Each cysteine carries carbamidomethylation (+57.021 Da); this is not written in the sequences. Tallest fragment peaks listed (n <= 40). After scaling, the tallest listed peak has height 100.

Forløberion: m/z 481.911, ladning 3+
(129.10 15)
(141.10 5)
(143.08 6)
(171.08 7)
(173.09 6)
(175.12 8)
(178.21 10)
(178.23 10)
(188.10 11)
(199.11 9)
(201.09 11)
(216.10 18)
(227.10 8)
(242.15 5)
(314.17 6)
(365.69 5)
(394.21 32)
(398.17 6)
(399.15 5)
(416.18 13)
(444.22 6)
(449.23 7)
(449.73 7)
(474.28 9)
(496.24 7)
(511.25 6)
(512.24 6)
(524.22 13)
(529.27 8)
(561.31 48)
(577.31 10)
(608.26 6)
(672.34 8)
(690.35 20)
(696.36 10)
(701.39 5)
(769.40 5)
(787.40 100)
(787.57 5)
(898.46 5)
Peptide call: NTAELQPESGK(gg)R (very strong, 99%)
Observed mass: 1442.711 Da | Residues whose order the peaks leave open: N1-T2, A3-E4, G10-K11
Assignments: 173.09 (TA internal) | 175.12 (y1) | 188.10 (a2) | 199.11 (PE-CO internal) | 201.09 (AE internal) | 216.10 (b2) | 227.10 (PE internal) | 242.15 (LQ internal) | 314.17 (AEL internal) | 394.21 (y6²⁺) | 398.17 (b4-H2O) | 399.15 (b4-NH3) | 416.18 (b4) | 449.23 (y7-H2O²⁺) | 449.73 (y7-NH3²⁺) | 474.28 (y3) | 511.25 (b5-H2O) | 529.27 (b5) | 561.31 (y4) | 672.34 (y5-H2O) | 690.35 (y5) | 769.40 (y6-H2O) | 787.40 (y6)

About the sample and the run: Taxonomy: Homo sapiens. Protein cleavage by trypsin. Instrument = Orbitrap Fusion Lumos; fragmentation = HCD.